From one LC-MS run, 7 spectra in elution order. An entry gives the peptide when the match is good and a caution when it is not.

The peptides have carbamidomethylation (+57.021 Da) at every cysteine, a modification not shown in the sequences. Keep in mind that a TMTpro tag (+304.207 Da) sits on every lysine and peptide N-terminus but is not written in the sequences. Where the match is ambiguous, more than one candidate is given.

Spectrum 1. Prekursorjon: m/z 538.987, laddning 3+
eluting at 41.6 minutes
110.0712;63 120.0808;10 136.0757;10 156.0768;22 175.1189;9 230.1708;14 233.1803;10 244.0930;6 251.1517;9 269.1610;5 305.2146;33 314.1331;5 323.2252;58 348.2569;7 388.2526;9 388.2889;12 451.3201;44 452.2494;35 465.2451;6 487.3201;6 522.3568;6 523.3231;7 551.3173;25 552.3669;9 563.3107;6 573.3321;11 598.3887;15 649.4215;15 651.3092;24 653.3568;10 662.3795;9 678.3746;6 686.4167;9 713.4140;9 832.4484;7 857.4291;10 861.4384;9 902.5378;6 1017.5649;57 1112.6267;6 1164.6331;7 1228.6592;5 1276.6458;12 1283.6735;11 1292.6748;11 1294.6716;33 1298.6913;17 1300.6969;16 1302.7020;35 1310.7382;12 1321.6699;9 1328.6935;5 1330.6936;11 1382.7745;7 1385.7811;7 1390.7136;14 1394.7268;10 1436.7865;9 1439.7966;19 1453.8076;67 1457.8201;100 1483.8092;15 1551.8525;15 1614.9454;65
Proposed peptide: REIAQDFK (0.40)
Peak assignments:
110.0712;63[none] 120.0808;10[F immonium] 136.0757;10[none] 156.0768;22[none] 175.1189;9[none] 230.1708;14[none] 233.1803;10[none] 244.0930;6[none] 251.1517;9[none] 269.1610;5[none] 305.2146;33[intact tag] 314.1331;5[none] 323.2252;58[none] 348.2569;7[none] 388.2526;9[none] 388.2889;12[none] 451.3201;44[y1] 452.2494;35[none] 465.2451;6[none] 487.3201;6[none] 522.3568;6[none] 523.3231;7[none] 551.3173;25[none] 552.3669;9[none] 563.3107;6[none] 573.3321;11[b2-NH3] 598.3887;15[y2] 649.4215;15[none] 651.3092;24[none] 653.3568;10[none] 662.3795;9[none] 678.3746;6[none] 686.4167;9[b3-NH3] 713.4140;9[y3] 832.4484;7[none] 857.4291;10[none] 861.4384;9[none] 902.5378;6[b5] 1017.5649;57[b6] 1112.6267;6[none] 1164.6331;7[b7] 1228.6592;5[none] 1276.6458;12[none] 1283.6735;11[none] 1292.6748;11[none] 1294.6716;33[none] 1298.6913;17[none] 1300.6969;16[none] 1302.7020;35[none] 1310.7382;12[none] 1321.6699;9[none] 1328.6935;5[none] 1330.6936;11[none] 1382.7745;7[none] 1385.7811;7[none] 1390.7136;14[none] 1394.7268;10[none] 1436.7865;9[none] 1439.7966;19[none] 1453.8076;67[none] 1457.8201;100[none] 1483.8092;15[none] 1551.8525;15[none] 1614.9454;65[parent]

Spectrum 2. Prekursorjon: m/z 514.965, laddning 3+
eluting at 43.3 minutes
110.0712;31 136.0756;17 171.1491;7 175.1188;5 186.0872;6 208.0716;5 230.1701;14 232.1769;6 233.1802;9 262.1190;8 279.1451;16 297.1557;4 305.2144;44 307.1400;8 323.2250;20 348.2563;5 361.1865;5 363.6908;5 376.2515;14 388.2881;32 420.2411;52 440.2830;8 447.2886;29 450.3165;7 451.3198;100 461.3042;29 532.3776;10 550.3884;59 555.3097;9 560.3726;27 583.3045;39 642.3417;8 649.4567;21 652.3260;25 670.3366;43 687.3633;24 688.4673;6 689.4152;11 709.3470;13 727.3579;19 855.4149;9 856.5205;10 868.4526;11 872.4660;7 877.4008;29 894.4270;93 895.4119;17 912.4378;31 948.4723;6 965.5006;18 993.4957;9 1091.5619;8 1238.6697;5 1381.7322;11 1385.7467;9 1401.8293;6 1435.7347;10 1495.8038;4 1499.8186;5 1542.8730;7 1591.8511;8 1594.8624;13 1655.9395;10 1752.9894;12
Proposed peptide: none found

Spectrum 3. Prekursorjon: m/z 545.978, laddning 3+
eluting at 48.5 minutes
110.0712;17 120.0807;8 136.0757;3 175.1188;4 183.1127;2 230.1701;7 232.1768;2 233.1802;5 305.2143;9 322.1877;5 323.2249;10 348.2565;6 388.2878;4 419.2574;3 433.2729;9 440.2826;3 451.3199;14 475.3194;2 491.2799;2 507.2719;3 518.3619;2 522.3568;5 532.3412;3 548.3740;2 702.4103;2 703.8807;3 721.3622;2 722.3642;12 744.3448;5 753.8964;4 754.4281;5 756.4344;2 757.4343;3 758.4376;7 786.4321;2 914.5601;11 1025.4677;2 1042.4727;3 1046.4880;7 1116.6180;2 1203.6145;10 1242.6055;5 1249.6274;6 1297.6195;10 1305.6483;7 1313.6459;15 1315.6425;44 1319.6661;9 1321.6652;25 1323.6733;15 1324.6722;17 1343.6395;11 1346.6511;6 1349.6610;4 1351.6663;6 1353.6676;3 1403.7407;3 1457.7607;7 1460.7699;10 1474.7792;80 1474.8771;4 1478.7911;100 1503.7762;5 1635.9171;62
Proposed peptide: unknown

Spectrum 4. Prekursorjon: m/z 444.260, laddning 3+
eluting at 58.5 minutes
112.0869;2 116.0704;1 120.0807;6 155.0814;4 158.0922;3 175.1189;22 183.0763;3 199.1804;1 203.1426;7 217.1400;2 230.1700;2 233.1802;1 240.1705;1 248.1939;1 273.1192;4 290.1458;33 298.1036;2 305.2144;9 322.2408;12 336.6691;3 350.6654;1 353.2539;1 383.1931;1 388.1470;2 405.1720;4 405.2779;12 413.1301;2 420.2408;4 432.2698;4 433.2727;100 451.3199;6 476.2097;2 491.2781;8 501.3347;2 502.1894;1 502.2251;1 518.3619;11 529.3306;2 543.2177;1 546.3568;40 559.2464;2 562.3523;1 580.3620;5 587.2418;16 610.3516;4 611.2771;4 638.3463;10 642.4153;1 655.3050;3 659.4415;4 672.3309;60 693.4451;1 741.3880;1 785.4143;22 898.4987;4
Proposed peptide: QLLLT[-18.0106]ADDR (0.90)
Peak assignments:
112.0869;2[R-NH3 immonium] 116.0704;1[none] 120.0807;6[none] 155.0814;4[internal-T[-18.0106]A] 158.0922;3[y1-NH3] 175.1189;22[y1] 183.0763;3[none] 199.1804;1[none] 203.1426;7[none] 217.1400;2[none] 230.1700;2[none] 233.1802;1[none] 240.1705;1[none] 248.1939;1[none] 273.1192;4[y2-NH3] 290.1458;33[y2] 298.1036;2[none] 305.2144;9[intact tag] 322.2408;12[none] 336.6691;3[y6^2] 350.6654;1[none] 353.2539;1[none] 383.1931;1[internal-LT[-18.0106]AD] 388.1470;2[y3-NH3] 405.1720;4[y3] 405.2779;12[a1] 413.1301;2[none] 420.2408;4[none] 432.2698;4[none] 433.2727;100[b1] 451.3199;6[none] 476.2097;2[y4] 491.2781;8[none] 501.3347;2[none] 502.1894;1[none] 502.2251;1[none] 518.3619;11[a2] 529.3306;2[b2-NH3] 543.2177;1[none] 546.3568;40[b2] 559.2464;2[y5] 562.3523;1[none] 580.3620;5[none] 587.2418;16[none] 610.3516;4[none] 611.2771;4[none] 638.3463;10[none] 642.4153;1[b3-NH3] 655.3050;3[y6-NH3] 659.4415;4[b3] 672.3309;60[y6] 693.4451;1[none] 741.3880;1[none] 785.4143;22[y7] 898.4987;4[y8]

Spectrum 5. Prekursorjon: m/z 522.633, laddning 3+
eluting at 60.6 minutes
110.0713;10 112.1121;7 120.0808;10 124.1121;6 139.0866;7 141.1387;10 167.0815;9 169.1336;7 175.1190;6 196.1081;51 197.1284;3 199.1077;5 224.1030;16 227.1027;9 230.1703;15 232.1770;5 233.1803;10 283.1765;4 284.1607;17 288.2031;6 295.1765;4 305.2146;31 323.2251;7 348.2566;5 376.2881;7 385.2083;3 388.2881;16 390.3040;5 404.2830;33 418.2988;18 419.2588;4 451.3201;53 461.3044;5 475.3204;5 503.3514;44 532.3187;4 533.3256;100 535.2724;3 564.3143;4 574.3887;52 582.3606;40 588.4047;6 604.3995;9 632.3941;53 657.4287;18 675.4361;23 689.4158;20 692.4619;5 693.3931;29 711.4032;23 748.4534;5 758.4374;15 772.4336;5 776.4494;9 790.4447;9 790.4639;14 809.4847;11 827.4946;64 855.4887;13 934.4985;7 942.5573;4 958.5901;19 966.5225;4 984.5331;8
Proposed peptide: LDVGSPE[-18.0106]MK (0.65)
Peak assignments:
110.0713;10[none] 112.1121;7[none] 120.0808;10[none] 124.1121;6[none] 139.0866;7[none] 141.1387;10[none] 167.0815;9[none] 169.1336;7[none] 175.1190;6[none] 196.1081;51[none] 197.1284;3[none] 199.1077;5[none] 224.1030;16[none] 227.1027;9[none] 230.1703;15[none] 232.1770;5[none] 233.1803;10[none] 283.1765;4[none] 284.1607;17[none] 288.2031;6[none] 295.1765;4[none] 305.2146;31[intact tag] 323.2251;7[none] 348.2566;5[none] 376.2881;7[none] 385.2083;3[none] 388.2881;16[none] 390.3040;5[a1] 404.2830;33[none] 418.2988;18[b1] 419.2588;4[none] 451.3201;53[y1] 461.3044;5[none] 475.3204;5[none] 503.3514;44[none] 532.3187;4[none] 533.3256;100[b2] 535.2724;3[none] 564.3143;4[none] 574.3887;52[none] 582.3606;40[y2] 588.4047;6[none] 604.3995;9[a3] 632.3941;53[b3] 657.4287;18[none] 675.4361;23[none] 689.4158;20[b4] 692.4619;5[none] 693.3931;29[y3] 711.4032;23[none] 748.4534;5[a5] 758.4374;15[b5-H2O] 772.4336;5[y4-H2O] 776.4494;9[b5] 790.4447;9[y4] 790.4639;14[none] 809.4847;11[none] 827.4946;64[none] 855.4887;13[b6-H2O] 934.4985;7[y6] 942.5573;4[none] 958.5901;19[none] 966.5225;4[b7-H2O] 984.5331;8[b7]

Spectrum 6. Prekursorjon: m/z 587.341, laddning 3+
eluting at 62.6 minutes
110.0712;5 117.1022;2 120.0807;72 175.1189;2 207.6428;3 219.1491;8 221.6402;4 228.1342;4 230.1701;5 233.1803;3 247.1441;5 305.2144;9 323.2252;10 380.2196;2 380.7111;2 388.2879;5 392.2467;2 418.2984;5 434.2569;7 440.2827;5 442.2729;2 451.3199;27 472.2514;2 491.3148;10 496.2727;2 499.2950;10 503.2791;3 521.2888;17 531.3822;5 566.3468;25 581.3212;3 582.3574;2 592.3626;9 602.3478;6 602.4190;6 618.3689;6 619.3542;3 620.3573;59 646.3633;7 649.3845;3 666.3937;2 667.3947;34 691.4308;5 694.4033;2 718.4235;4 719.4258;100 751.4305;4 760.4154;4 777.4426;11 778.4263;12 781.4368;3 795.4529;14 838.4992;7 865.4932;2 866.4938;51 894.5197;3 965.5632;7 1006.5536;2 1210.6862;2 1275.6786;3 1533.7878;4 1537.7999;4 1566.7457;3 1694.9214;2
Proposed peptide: ESVVFVQTDK (0.99)
Peak assignments:
110.0712;5[none] 117.1022;2[none] 120.0807;72[F immonium] 175.1189;2[none] 207.6428;3[none] 219.1491;8[internal-VF-CO] 221.6402;4[none] 228.1342;4[internal-VQ] 230.1701;5[none] 233.1803;3[none] 247.1441;5[internal-VF] 305.2144;9[intact tag] 323.2252;10[none] 380.2196;2[none] 380.7111;2[none] 388.2879;5[none] 392.2467;2[none] 418.2984;5[none] 434.2569;7[b1] 440.2827;5[none] 442.2729;2[none] 451.3199;27[y1] 472.2514;2[none] 491.3148;10[none] 496.2727;2[none] 499.2950;10[none] 503.2791;3[b2-H2O] 521.2888;17[b2] 531.3822;5[none] 566.3468;25[y2] 581.3212;3[none] 582.3574;2[none] 592.3626;9[a3] 602.3478;6[b3-H2O] 602.4190;6[none] 618.3689;6[none] 619.3542;3[none] 620.3573;59[b3] 646.3633;7[none] 649.3845;3[y3-H2O] 666.3937;2[none] 667.3947;34[y3] 691.4308;5[a4] 694.4033;2[none] 718.4235;4[none] 719.4258;100[b4] 751.4305;4[none] 760.4154;4[none] 777.4426;11[y4-H2O] 778.4263;12[y4-NH3] 781.4368;3[none] 795.4529;14[y4] 838.4992;7[a5] 865.4932;2[none] 866.4938;51[b5] 894.5197;3[y5] 965.5632;7[b6] 1006.5536;2[none] 1210.6862;2[none] 1275.6786;3[none] 1533.7878;4[none] 1537.7999;4[none] 1566.7457;3[none] 1694.9214;2[none]

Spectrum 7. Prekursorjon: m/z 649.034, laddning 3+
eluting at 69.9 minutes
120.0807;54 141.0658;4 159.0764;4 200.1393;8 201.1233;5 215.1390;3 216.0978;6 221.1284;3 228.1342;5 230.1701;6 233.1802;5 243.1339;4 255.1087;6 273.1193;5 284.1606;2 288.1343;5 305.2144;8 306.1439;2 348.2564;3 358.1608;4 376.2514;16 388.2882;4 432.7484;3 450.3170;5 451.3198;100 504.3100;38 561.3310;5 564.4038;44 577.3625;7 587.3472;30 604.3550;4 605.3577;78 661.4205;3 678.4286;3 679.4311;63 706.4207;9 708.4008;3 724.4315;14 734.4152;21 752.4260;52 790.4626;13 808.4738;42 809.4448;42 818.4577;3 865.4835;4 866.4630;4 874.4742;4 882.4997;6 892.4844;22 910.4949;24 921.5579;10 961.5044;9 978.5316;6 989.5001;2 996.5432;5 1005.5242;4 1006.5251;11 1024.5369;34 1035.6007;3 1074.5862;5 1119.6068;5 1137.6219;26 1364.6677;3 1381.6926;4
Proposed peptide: AQTFGTNLEDIK (0.99)
Peak assignments:
120.0807;54[F immonium] 141.0658;4[internal-GT-H2O] 159.0764;4[internal-GT] 200.1393;8[internal-NL-CO] 201.1233;5[none] 215.1390;3[internal-LE-CO] 216.0978;6[internal-TN] 221.1284;3[none] 228.1342;5[internal-NL] 230.1701;6[none] 233.1802;5[none] 243.1339;4[internal-LE] 255.1087;6[internal-GTN-H2O] 273.1193;5[internal-GTN] 284.1606;2[none] 288.1343;5[internal-TFG-H2O] 305.2144;8[intact tag] 306.1439;2[internal-TFG] 348.2564;3[a1] 358.1608;4[internal-LED] 376.2514;16[b1] 388.2882;4[none] 432.7484;3[none] 450.3170;5[none] 451.3198;100[y1] 504.3100;38[b2] 561.3310;5[none] 564.4038;44[y2] 577.3625;7[a3] 587.3472;30[b3-H2O] 604.3550;4[none] 605.3577;78[b3] 661.4205;3[y3-H2O] 678.4286;3[none] 679.4311;63[y3] 706.4207;9[none] 708.4008;3[none] 724.4315;14[a4] 734.4152;21[b4-H2O] 752.4260;52[b4] 790.4626;13[y4-H2O] 808.4738;42[y4] 809.4448;42[b5] 818.4577;3[none] 865.4835;4[none] 866.4630;4[none] 874.4742;4[none] 882.4997;6[a6] 892.4844;22[b6-H2O] 910.4949;24[b6] 921.5579;10[y5] 961.5044;9[none] 978.5316;6[none] 989.5001;2[none] 996.5432;5[a7] 1005.5242;4[none] 1006.5251;11[b7-H2O] 1024.5369;34[b7] 1035.6007;3[y6] 1074.5862;5[none] 1119.6068;5[b8-H2O] 1137.6219;26[b8] 1364.6677;3[b10-NH3] 1381.6926;4[b10]

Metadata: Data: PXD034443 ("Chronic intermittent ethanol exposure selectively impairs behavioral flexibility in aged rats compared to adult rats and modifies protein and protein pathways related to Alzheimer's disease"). The sample comes from Rattus norvegicus. Sample conditions: material: hippocampus; time: aged (70 weeks old at start); tmt mix: ethanol gavage and water gavage rats; fraction: 2. The enzyme used for digestion was trypsin. Instrument for these spectra: Q Exactive HF.